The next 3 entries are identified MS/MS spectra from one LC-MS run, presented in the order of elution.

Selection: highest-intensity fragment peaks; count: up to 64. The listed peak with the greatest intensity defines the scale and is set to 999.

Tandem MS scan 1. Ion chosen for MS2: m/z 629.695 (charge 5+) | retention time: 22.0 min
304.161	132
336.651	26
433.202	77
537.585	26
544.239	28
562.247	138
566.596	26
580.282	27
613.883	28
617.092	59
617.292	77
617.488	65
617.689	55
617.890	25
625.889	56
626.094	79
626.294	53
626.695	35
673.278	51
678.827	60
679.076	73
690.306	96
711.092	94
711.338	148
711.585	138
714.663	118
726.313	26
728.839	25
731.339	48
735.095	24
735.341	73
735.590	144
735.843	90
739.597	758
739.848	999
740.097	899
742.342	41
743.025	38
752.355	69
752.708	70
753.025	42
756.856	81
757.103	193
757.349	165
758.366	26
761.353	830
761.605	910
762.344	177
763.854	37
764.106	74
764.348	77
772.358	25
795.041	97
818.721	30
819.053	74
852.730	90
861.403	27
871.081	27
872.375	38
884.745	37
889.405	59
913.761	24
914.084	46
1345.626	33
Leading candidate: TSNERPGSGQGQGRDRDTQNLQAQEEER with an M+1 precursor, probability 90%
Bonds covered: 12 of 27
Organism: Homo sapiens
Ions assigned: 304.161: y2, 336.651: y5-H2O²⁺, 433.202: y3, 544.239: y4-H2O, 562.247: y4, 625.889: precursor-H2O⁵⁺, 626.094: precursor-NH3⁵⁺, 626.294: precursor-NH3⁵⁺ M+1, 673.278: y5-NH3, 690.306: y5, 714.663: b20³⁺, 742.342: b7, 752.355: b21³⁺, 761.353: y6, 764.348: b15²⁺, 772.358: y20³⁺, 795.041: b22³⁺, 818.721: b23³⁺, 819.053: b23³⁺ M+1, 852.730: y23³⁺, 861.403: b24³⁺, 872.375: y7-NH3, 889.405: y7, 1345.626: y11

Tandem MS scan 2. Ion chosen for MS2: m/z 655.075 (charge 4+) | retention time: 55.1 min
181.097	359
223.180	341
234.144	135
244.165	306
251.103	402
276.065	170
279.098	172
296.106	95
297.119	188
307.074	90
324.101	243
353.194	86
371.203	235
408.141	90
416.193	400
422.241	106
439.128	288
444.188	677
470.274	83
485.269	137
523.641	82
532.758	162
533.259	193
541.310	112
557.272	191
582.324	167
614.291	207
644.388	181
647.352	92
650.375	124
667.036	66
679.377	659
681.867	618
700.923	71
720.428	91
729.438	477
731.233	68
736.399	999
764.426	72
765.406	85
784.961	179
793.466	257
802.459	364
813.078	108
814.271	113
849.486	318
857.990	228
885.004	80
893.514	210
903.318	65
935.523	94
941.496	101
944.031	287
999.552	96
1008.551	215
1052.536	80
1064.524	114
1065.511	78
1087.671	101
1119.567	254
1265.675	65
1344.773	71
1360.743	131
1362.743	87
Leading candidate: YC[Carbamidomethyl]DYETAEQGLLNRHLLAVHSK, probability 99%
Bonds covered: 14 of 21
Organism: Homo sapiens
Ions assigned: 234.144: y2, 296.106: a2, 324.101: b2, 353.194: y3-H2O, 371.203: y3, 408.141: int. DYE, 439.128: b3, 470.274: y4, 541.310: y5, 644.388: y11²⁺, 700.923: y12²⁺, 720.428: y13-H2O²⁺, 729.438: y13²⁺, 731.233: b5, 765.406: y20³⁺, 784.961: y14-NH3²⁺, 793.466: y14²⁺, 814.271: b6-H2O, 857.990: y15²⁺, 893.514: y16²⁺, 903.318: b7, 935.523: y17-NH3²⁺, 944.031: y17²⁺, 999.552: y18-H2O²⁺, 1008.551: y18²⁺, 1065.511: b18-H2O²⁺

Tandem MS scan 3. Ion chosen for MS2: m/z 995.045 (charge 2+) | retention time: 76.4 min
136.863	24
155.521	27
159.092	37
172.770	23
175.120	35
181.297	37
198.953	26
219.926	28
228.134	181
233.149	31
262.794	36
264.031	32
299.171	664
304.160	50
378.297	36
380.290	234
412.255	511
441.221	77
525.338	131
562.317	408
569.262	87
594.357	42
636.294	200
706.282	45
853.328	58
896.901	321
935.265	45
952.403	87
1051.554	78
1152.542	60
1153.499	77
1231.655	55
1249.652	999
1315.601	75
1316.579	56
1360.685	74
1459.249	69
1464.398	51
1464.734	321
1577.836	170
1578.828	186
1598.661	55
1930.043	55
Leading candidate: [Carbamyl]-ALAILSQPTPSLVVDHER, probability 99%
Bonds covered: 9 of 17
Organism: Homo sapiens
Ions assigned: 175.120: y1, 228.134: b2, 299.171: b3, 304.160: y2, 412.255: b4, 441.221: y3, 525.338: b5, 594.357: b6-H2O, 1051.554: y9, 1231.655: y11-H2O, 1249.652: y11, 1360.685: y12-NH3, 1464.734: y13, 1577.836: y14, 1578.828: y14 M+1

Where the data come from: Taxonomy: Homo sapiens. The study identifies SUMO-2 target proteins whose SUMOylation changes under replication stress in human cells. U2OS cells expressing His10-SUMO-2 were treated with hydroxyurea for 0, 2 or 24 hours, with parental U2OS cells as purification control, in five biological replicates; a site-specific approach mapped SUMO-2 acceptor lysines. Sample conditions: strain: U2OS; treatment: hydroxyurea; time: 24 h; extract: His10-SUMO-2 conjugate purification (denaturing). The peptides come from proteins digested with trypsin. The fragments were produced by HCD.